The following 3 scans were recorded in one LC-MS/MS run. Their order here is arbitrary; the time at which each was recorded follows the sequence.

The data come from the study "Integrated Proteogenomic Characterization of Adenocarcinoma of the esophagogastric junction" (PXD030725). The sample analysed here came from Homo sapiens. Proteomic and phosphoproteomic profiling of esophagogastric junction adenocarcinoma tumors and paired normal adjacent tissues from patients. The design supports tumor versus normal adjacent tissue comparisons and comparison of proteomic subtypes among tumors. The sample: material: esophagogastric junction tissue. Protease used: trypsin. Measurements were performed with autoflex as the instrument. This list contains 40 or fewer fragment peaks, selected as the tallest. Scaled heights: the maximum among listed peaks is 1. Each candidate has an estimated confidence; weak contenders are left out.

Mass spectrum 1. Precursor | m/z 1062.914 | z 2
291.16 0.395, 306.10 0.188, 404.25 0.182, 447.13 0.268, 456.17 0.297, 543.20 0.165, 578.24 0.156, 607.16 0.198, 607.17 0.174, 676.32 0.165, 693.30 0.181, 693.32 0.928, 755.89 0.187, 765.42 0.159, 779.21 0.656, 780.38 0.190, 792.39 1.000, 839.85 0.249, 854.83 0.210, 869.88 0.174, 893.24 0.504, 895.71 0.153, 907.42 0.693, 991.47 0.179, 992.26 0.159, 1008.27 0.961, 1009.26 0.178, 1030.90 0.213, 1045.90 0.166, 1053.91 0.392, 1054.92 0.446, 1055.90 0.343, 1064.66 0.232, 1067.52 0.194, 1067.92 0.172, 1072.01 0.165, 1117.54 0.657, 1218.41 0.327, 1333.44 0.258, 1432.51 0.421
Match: HTGC[Carbamidomethyl]C[Trioxidation]GDNDPIDVC[Carbamidomethyl]EIGSK
Estimated confidence: 90%
Peak identities:
291.16 0.395 y_3, 306.10 0.188 ?, 404.25 0.182 y_4, 447.13 0.268 ?, 456.17 0.297 b_4, 543.20 0.165 ?, 578.24 0.156 ?, 607.16 0.198 b_5, 607.17 0.174 ?, 676.32 0.165 ?, 693.30 0.181 ?, 693.32 0.928 y_6, 755.89 0.187 ?, 765.42 0.159 ?, 779.21 0.656 b_7, 780.38 0.190 ?, 792.39 1.000 y_7, 839.85 0.249 ?, 854.83 0.210 ?, 869.88 0.174 ?, 893.24 0.504 b_8, 895.71 0.153 ?, 907.42 0.693 y_8, 991.47 0.179 ?, 992.26 0.159 ?, 1008.27 0.961 b_9, 1009.26 0.178 ?, 1030.90 0.213 ?, 1045.90 0.166 ?, 1053.91 0.392 prec-H2O²⁺, 1054.92 0.446 ?, 1055.90 0.343 ?, 1064.66 0.232 ?, 1067.52 0.194 ?, 1067.92 0.172 ?, 1072.01 0.165 ?, 1117.54 0.657 y_10, 1218.41 0.327 b_11, 1333.44 0.258 b_12, 1432.51 0.421 b_13
Elution time: 37.2 minutes

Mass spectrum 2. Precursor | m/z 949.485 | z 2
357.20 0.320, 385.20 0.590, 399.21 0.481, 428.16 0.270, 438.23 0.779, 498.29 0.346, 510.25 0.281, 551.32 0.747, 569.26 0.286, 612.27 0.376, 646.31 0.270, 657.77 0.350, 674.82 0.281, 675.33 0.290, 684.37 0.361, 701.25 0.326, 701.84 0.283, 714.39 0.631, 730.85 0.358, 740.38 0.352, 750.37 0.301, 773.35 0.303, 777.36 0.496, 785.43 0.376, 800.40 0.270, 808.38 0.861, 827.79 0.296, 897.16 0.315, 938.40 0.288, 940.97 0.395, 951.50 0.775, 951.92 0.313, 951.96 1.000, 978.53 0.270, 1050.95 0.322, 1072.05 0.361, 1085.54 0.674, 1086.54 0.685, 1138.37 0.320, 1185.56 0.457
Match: LGIDVWEHAYYLQYK
Estimated confidence: 98%
Peak identities:
357.20 0.320 ?, 385.20 0.590 ?, 399.21 0.481 ?, 428.16 0.270 ?, 438.23 0.779 y_3, 498.29 0.346 b_5, 510.25 0.281 ?, 551.32 0.747 y_4, 569.26 0.286 ?, 612.27 0.376 ?, 646.31 0.270 ?, 657.77 0.350 ?, 674.82 0.281 ?, 675.33 0.290 ?, 684.37 0.361 b_6, 701.25 0.326 ?, 701.84 0.283 ?, 714.39 0.631 y_5, 730.85 0.358 ?, 740.38 0.352 ?, 750.37 0.301 y_11²⁺, 773.35 0.303 ?, 777.36 0.496 ?, 785.43 0.376 ?, 800.40 0.270 ?, 808.38 0.861 ?, 827.79 0.296 ?, 897.16 0.315 ?, 938.40 0.288 ?, 940.97 0.395 prec-NH3²⁺, 951.50 0.775 ?, 951.92 0.313 ?, 951.96 1.000 ?, 978.53 0.270 ?, 1050.95 0.322 ?, 1072.05 0.361 ?, 1085.54 0.674 y_8, 1086.54 0.685 y_8 iso1, 1138.37 0.320 ?, 1185.56 0.457 ?
Elution time: 68.9 minutes

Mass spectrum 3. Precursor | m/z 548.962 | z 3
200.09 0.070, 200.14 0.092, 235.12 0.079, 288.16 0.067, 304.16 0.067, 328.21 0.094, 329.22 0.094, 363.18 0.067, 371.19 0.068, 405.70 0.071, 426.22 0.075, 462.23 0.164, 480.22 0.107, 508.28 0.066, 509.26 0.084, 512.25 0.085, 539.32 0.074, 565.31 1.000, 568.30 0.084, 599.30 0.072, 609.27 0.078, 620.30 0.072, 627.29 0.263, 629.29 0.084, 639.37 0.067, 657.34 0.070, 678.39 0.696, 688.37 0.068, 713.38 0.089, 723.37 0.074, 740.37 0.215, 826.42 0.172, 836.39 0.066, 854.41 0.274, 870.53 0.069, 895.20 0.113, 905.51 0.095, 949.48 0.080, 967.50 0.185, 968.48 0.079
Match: HPSSAFLNLIGFVSR
Estimated confidence: 99%
Peak identities:
200.09 0.070 ?, 200.14 0.092 ?, 235.12 0.079 b_2, 288.16 0.067 ?, 304.16 0.067 ?, 328.21 0.094 ?, 329.22 0.094 ?, 363.18 0.067 ?, 371.19 0.068 ?, 405.70 0.071 ?, 426.22 0.075 ?, 462.23 0.164 ?, 480.22 0.107 b_5, 508.28 0.066 y_4, 509.26 0.084 ?, 512.25 0.085 ?, 539.32 0.074 ?, 565.31 1.000 y_5, 568.30 0.084 ?, 599.30 0.072 ?, 609.27 0.078 b_6-H2O, 620.30 0.072 ?, 627.29 0.263 b_6, 629.29 0.084 ?, 639.37 0.067 ?, 657.34 0.070 ?, 678.39 0.696 y_6, 688.37 0.068 ?, 713.38 0.089 ?, 723.37 0.074 ?, 740.37 0.215 b_7, 826.42 0.172 a_8, 836.39 0.066 b_8-H2O, 854.41 0.274 b_8, 870.53 0.069 ?, 895.20 0.113 ?, 905.51 0.095 y_8, 949.48 0.080 b_9-H2O, 967.50 0.185 b_9, 968.48 0.079 ?
Elution time: 78.4 minutes